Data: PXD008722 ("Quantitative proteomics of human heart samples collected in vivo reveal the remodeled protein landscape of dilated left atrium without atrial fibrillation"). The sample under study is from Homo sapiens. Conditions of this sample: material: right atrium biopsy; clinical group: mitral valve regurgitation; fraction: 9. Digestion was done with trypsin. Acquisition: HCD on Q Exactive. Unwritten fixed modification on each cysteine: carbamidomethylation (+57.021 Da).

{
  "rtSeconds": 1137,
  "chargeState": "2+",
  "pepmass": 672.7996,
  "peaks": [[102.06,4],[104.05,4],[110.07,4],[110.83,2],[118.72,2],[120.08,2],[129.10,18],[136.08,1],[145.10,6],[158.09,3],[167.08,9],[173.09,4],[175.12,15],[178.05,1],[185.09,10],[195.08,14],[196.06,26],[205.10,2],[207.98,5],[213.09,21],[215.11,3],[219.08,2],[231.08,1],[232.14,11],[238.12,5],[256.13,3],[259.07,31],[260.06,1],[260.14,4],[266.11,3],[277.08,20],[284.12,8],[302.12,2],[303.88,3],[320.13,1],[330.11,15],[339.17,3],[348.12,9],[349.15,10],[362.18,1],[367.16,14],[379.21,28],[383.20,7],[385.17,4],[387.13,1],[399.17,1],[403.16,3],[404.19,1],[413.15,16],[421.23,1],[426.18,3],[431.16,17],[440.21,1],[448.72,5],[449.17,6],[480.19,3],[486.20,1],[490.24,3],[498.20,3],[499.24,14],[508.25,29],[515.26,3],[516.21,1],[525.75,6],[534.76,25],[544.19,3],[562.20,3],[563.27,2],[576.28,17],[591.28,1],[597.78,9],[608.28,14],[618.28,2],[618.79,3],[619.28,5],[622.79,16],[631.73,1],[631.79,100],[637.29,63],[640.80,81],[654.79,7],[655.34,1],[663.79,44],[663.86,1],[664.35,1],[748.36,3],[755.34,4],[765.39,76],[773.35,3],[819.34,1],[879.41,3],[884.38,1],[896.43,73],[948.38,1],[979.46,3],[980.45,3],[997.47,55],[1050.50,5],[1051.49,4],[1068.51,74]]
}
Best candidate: EM(ox)ATMKEEFGR
Est. probability: 0.99
Molecular formula: C55H89N15O20S2; Error: -0.2 ppm; Bond coverage: 10 of 10; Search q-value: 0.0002; Source protein: Myosin-6 (MYH6, P13533); Taxon: Homo sapiens; Observed mass: 1343.585 Da
Assignments:
- 175.12: y1
- 232.14: y2
- 379.21: y3
- 508.25: y4
- 637.29: y5
- 765.39: y6
- 383.20: y6(2+)
- 896.43: y7
- 448.72: y7(2+)
- 997.47: y8
- 499.24: y8(2+)
- 1068.51: y9
- 534.76: y9(2+)
- 608.28: y10(2+)
- 277.08: b2
- 348.12: b3
- 449.17: b4
- 158.09: y1-NH3
- 215.11: y2-NH3
- 362.18: y3-NH3
- 490.24: y4-H2O
- 619.28: y5-H2O
- 748.36: y6-NH3
- 879.41: y7-NH3
- 979.46: y8-H2O
- 980.45: y8-NH3
- 1050.50: y9-H2O
- 1051.49: y9-NH3
- 525.75: y9-H2O(2+)
- 576.28: y10-CH4SO(2+)
- 213.09: b2-CH4SO
- 259.07: b2-H2O
- 284.12: b3-CH4SO
- 330.11: b3-H2O
- 385.17: b4-CH4SO
- 431.16: b4-H2O
- 516.21: b5-CH4SO
- 562.20: b5-H2O
- 773.35: b7-CH4SO
- 819.34: b7-H2O
- 948.38: b8-H2O
- 102.06: a1
- 320.13: a3
- 640.80: p-CH4SO(2+)
- 663.79: p-H2O(2+)
- 145.10: internal AT-CO
- 173.09: internal AT
- 219.08: internal M(ox)A
- 260.14: internal MK
- 104.05: Imm-M
- 120.08: Imm-F